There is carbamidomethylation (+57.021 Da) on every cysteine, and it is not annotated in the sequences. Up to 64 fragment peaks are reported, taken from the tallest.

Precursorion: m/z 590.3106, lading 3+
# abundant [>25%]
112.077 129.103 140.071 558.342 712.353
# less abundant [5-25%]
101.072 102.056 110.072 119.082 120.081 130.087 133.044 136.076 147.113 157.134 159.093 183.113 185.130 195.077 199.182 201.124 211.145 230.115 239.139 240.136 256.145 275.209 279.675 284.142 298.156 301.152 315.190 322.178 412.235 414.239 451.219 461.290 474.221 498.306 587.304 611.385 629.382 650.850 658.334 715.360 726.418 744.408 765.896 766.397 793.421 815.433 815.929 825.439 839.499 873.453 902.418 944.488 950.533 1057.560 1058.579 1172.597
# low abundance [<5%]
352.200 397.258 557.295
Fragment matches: 102.056 (imm(E)) | 112.077 (a1) | 129.103 (y1-H2O) | 130.087 (y1-NH3) | 140.071 (b1) | 147.113 (y1) | 157.134 (internal LA-CO) | 159.093 (imm(W)) | 183.113 (internal VT-H2O) | 185.130 (internal LA) | 201.124 (internal VT) | 211.145 (a2) | 239.139 (b2) | 256.145 (internal PW-CO) | 275.209 (y2) | 279.675 (y4^2+) | 284.142 (internal PW) | 315.190 (y5^2+) | 322.178 (b3-H2O) | 412.235 (internal PWK) | 451.219 (b4-H2O) | 461.290 (y3) | 474.221 (internal TEKD) | 558.342 (y4) | 629.382 (y5) | 650.850 (y11^2+) | 712.353 (b6) | 744.408 (y6) | 765.896 (y13^2+) | 766.397 (y13^2+ isotope) | 815.433 (y14^2+) | 815.929 (y14^2+ isotope) | 825.439 (b7) | 873.453 (y7) | 944.488 (y8) | 1172.597 (y10)
Best match: [+42.0106]-PVTEKDLAEDAPWKK
Chance of being right: 99%
Next best: none in contention
Chemical formula: C80H125N19O26 | Theoretical neutral mass: 1767.9043 Da | Explained intensity: 75% | Cleavages seen: 13 of 14 | Taxon: Homo sapiens | Residues whose order the peaks leave open: T3-E4

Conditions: The sample material stems from Homo sapiens. Experimental condition: material: cell line; strain: OVCA433. The sample was digested using trypsin. The experiment used HCD for fragmentation.